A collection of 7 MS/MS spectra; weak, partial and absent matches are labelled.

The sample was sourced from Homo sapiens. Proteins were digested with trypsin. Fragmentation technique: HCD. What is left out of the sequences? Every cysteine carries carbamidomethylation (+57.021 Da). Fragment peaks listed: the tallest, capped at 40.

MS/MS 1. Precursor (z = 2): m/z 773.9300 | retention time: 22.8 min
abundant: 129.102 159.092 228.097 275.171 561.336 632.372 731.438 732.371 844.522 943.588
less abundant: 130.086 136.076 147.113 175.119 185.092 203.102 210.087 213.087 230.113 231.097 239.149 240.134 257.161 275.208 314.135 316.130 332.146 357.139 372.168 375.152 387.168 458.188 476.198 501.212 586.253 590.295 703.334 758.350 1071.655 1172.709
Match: (carb)-TTETQVLVASAQKK
Conf.: good, 90%
PTMs: carbamylation on the N-terminus
Share of listed intensity explained: 69%
Bond coverage: 9 of 13
Order not fixed by the main ion series: T1-E3, S10-Q12
Explained peaks: y1-H2O (129.102), y1-NH3 (130.086), y1 (147.113), internal TE-CO (203.102), internal TE-H2O (213.087), b2-H2O (228.097), internal TQ (230.113), internal TE (231.097), internal QK (257.161), y2 (275.208), internal TET-H2O (314.135), internal TET (332.146), b3-H2O (357.139), b3 (375.152), b4-H2O (458.188), b4 (476.198), y5 (561.336), b5-H2O (586.253), y6 (632.372), b6 (703.334), y7 (731.438), y8 (844.522), y9 (943.588), y10 (1071.655), y11 (1172.709)

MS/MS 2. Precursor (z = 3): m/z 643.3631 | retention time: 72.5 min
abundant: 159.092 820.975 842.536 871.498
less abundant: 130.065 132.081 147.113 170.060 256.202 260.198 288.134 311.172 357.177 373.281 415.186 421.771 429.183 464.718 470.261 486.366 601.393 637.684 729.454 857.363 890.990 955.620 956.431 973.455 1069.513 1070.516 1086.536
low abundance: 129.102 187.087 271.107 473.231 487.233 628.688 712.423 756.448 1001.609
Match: WTEDRWVLLQDILLK
Conf.: firm, 99%
PTMs: none
Share of listed intensity explained: 79%
Bond coverage: 11 of 14
Order not fixed by the main ion series: D4-V7
Explained peaks: y1-H2O (129.102), y1 (147.113), W immonium (159.092), y2 (260.198), b2 (288.134), internal LQD (357.177), y3 (373.281), y7^2+ (421.771), b6-NH3^2+ (429.183), internal LLQD (470.261), y4 (486.366), b7^2+ (487.233), y5 (601.393), parent-NH3^3+ (637.684), y6-NH3 (712.423), y6 (729.454), y12^2+ (756.448), y13^2+ (820.975), y7 (842.536), b6-NH3 (857.363), y14^2+ (871.498), y8 (955.620), b7-NH3 (956.431), b7 (973.455), b8-NH3 (1069.513), b8-NH3 isotope (1070.516), b8 (1086.536)

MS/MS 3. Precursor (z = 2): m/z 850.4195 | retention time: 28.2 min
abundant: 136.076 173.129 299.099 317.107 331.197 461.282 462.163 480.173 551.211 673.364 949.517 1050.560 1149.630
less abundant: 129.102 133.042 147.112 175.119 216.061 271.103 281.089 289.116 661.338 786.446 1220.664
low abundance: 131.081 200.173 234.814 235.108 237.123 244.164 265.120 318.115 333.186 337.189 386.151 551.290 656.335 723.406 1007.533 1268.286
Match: (carb)-DGTYAVTYIPDKTGR
Conf.: firm, 99%
PTMs: carbamylation on the N-terminus
Share of listed intensity explained: 76%
Bond coverage: 11 of 14
Order not fixed by the main ion series: D1-G2, P10-D11, T13-G14
Explained peaks: Y immonium (136.076), y1 (175.119), b2 (216.061), internal YA (235.108), internal TY-CO (237.123), internal TY (265.120), a3 (289.116), b3-H2O (299.099), b3 (317.107), y3 (333.186), y4 (461.282), b4-H2O (462.163), b4 (480.173), b5 (551.211), y6-NH3 (656.335), y6 (673.364), y7 (786.446), y8 (949.517), y9 (1050.560), y10 (1149.630), y11 (1220.664)

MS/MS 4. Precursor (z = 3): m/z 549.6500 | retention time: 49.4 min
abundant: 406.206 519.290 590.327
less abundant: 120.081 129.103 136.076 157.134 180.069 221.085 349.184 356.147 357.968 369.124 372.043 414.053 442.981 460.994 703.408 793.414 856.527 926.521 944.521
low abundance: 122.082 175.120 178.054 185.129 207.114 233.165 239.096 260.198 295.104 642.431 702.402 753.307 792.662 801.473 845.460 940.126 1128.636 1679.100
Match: EKLQGFAAVLAIGSSR
Conf.: good, 90%
PTMs: none
Share of listed intensity explained: 54%
Bond coverage: 7 of 15
Order not fixed by the main ion series: E1-A8
Explained peaks: F immonium (120.081), internal LA-CO (157.134), y1 (175.120), internal LA (185.129), y3 (349.184), y4 (406.206), y5 (519.290), y6 (590.327), y7 (703.408), b8 (845.460), b9-H2O (926.521), b9 (944.521), b11 (1128.636)

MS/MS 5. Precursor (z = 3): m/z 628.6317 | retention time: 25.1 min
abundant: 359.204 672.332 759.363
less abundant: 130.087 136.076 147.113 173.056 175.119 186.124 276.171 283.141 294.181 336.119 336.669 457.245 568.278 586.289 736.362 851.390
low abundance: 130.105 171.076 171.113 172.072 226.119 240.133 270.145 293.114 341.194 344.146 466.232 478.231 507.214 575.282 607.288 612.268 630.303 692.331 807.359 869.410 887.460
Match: (carb)-DGKYDLDFKSPTDPSR
Conf.: good, 85%
Other possibilities: other (speculative, 15%)
PTMs: carbamylation on the N-terminus
Share of listed intensity explained: 48%
Bond coverage: 6 of 15
Order not fixed by the main ion series: D1-F8, T12-D13, P14-S15
Explained peaks: Y immonium (136.076), y1 (175.119), internal GK (186.124), internal FK (276.171), y6^2+ (336.669), y3-H2O (341.194), internal DLD (344.146), y3 (359.204), internal DFKS (478.231), y5 (575.282), y6 (672.332), y7 (759.363), y8 (887.460)

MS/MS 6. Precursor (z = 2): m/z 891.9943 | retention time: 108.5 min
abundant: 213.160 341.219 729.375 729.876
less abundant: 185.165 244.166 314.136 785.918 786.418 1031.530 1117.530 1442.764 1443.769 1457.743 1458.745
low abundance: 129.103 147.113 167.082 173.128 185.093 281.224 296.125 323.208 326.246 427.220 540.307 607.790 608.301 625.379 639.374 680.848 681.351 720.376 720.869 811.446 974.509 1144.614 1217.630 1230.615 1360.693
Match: LVIPSELGYGERGAPPK
Conf.: firm, 99%
PTMs: none
Share of listed intensity explained: 95%
Bond coverage: 11 of 16
Order not fixed by the main ion series: L1-V2, S5-E6, G10-E11, R12-A14
Explained peaks: y1-H2O (129.103), y1 (147.113), internal PS-H2O (167.082), internal PS (185.093), a2 (185.165), b2 (213.160), y2 (244.166), internal PSE-H2O (296.125), internal PSE (314.136), y3-H2O (323.208), b3 (326.246), y3 (341.219), internal IPSE (427.220), y6 (625.379), b6 (639.374), y13^2+ (680.848), y13^2+ isotope (681.351), y14-H2O^2+ (720.376), y14-NH3^2+ (720.869), y14^2+ (729.375), y14^2+ isotope (729.876), y15^2+ (785.918), y15^2+ isotope (786.418), y8 (811.446), y9 (974.509), y10 (1031.530), y11 (1144.614), y13 (1360.693), b14 (1442.764), b14 isotope (1443.769), y14 (1457.743), y14 isotope (1458.745)

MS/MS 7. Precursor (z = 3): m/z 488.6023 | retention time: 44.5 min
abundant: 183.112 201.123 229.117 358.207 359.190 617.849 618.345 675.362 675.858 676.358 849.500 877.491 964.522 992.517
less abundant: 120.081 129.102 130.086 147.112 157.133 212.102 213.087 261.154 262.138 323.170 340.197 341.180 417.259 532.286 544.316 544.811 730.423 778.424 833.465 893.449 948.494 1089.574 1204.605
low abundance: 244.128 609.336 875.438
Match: LDFLRPYTVPNK as its M+1 isotope
Conf.: fair, 80%
Other possibilities: LDFLRPYTVPN(deam)K (speculative, 5%)
Either deamidation, or the instrument picked a heavier isotope.
Explained peaks (best match): F immonium (120.081), y1-H2O (129.102), y1-NH3 (130.086), y1 (147.112), a2 (201.123), b2 (229.117), y2-NH3 (244.128), y2 (261.154), y3-H2O (340.197), y3-NH3 (341.180), y3 (358.207), internal FLR (417.259), internal DFLR (532.286), y9^2+ (544.316), y10-NH3^2+ (609.336), y10^2+ (617.849), y10^2+ isotope (618.345), y11^2+ (675.362), y11^2+ isotope (675.858), y11^2+ 2nd isotope (676.358)